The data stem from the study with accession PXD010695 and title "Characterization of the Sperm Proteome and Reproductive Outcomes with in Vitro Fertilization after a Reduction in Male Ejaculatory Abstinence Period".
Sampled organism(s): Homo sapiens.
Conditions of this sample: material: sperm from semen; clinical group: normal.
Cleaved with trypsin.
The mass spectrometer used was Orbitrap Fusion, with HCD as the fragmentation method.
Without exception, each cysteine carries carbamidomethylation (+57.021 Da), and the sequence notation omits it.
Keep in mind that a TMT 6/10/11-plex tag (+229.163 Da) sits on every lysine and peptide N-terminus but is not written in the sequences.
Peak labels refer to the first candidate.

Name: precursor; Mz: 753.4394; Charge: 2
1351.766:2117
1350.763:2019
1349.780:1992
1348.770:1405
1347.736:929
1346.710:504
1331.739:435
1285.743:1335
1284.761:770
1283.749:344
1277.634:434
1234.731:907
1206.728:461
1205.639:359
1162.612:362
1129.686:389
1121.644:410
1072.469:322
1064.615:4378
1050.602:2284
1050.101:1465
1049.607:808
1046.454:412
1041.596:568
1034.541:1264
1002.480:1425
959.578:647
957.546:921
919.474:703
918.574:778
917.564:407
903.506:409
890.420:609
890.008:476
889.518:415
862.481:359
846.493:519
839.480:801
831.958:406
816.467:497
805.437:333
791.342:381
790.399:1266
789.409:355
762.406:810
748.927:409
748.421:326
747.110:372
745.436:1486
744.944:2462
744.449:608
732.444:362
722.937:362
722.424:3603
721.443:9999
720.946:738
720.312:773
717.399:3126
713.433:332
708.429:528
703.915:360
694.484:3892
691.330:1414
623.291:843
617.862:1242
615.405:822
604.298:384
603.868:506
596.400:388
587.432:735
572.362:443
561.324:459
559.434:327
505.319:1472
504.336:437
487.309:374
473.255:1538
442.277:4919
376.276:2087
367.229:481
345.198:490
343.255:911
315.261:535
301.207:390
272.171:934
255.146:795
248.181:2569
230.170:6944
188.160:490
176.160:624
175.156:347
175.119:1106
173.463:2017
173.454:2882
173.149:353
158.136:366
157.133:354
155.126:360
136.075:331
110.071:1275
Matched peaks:
175.119 y1 +R
272.171 y2 +P
442.277 y4 +GL
919.474 y8
587.432 b1 +K
1064.615 b5
1121.644 b6 +G
561.324 b6++
1234.731 b7 +L
617.862 b7++
255.146 y2-NH3
559.434 a1
1206.728 a7
744.449 p-H2O++
744.944 p-NH3++
230.170 cleaved tag
Shortlist:
#1 KTNFDGLPR (0.80)
#2 another sequence or form (0.20)
Neutral mass: 1504.864 Da
Probably mixed in: GADMSVPDEK (2+, m/z 753.90): y1 376.276, b3 473.255, y2 505.319, b4 604.298, b5 691.330, y4 717.399, b6 790.399, y5 816.467, y6 903.506, b8 1002.480, y7 1034.541